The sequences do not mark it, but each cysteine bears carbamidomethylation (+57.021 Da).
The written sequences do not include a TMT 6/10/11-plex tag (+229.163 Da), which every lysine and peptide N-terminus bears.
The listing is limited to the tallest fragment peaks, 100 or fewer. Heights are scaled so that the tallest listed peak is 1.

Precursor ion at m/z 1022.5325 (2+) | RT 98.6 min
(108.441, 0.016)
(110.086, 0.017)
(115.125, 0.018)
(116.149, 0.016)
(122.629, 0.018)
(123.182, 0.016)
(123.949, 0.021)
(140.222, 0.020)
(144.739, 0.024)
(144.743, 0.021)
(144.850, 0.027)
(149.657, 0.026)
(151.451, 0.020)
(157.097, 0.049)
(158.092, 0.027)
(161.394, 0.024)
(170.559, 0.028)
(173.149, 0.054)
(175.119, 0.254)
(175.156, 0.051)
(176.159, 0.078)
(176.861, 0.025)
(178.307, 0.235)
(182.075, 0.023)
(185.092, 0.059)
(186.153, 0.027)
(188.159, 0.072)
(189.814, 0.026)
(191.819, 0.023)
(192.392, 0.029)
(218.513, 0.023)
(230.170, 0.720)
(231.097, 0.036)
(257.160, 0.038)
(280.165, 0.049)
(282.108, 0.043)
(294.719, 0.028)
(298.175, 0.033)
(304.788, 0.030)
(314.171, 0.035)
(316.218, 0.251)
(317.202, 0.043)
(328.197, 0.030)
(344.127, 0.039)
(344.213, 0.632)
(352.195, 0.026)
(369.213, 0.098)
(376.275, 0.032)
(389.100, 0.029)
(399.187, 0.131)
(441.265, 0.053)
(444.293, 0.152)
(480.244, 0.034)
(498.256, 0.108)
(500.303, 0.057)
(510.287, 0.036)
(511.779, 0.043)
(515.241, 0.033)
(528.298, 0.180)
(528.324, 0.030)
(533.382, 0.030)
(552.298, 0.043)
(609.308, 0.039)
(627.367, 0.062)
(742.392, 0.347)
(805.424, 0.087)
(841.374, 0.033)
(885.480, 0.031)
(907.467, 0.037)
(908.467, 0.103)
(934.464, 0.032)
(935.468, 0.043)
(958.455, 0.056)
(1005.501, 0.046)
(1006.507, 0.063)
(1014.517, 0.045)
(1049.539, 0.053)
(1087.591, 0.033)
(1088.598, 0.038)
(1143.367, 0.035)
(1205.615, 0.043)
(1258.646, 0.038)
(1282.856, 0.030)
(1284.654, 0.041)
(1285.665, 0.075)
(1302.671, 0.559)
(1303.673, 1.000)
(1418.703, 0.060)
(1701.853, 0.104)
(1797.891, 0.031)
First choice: NPSVDPSLAEMTEVAVR (99%)
Mods: only the fixed ones | Molecular formula: C84[13C]4H147N22[15N]O30S | Theoretical neutral mass: 2043.0509 Da | Mass error: -0.2 ppm | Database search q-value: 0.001 | From protein: Alkaline phosphatase (Alpi, F8VPQ6) | Protein positions: 301-317 | Organism: Mus musculus | Precursor neutral mass: 2043.050 Da | Order not fixed by the main ion series: S7-L8, M11-E13, V14-V16
Explained peaks:
ion	m/z
int. PS-28	157.097
y1-17	158.092
y1	175.119
int. PS	185.092
whole tag	230.170
int. TE	231.097
y2-17	257.160
int. PSL-18	280.165
int. PSL	298.175
int. LAE	314.171
a1	316.218
y3-17	328.197
b1	344.213
int. PSLA	369.213
int. PSVD	399.187
b2	441.265
y4	444.293
int. PSLAE	498.256
a3	500.303
b3-18	510.287
b3	528.298
b4	627.367
b5	742.392
y7	805.424
b7-18	908.467
y8	934.464
y9	1005.501
y11	1205.615
y12-18	1284.654
y12	1302.671

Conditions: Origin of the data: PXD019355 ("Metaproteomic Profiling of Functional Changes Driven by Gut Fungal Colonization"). This one is from Mus musculus. Recorded for this sample: material: jejunal tissue. Enzyme: trypsin. Spectra from Orbitrap Fusion Lumos, fragmentation method HCD.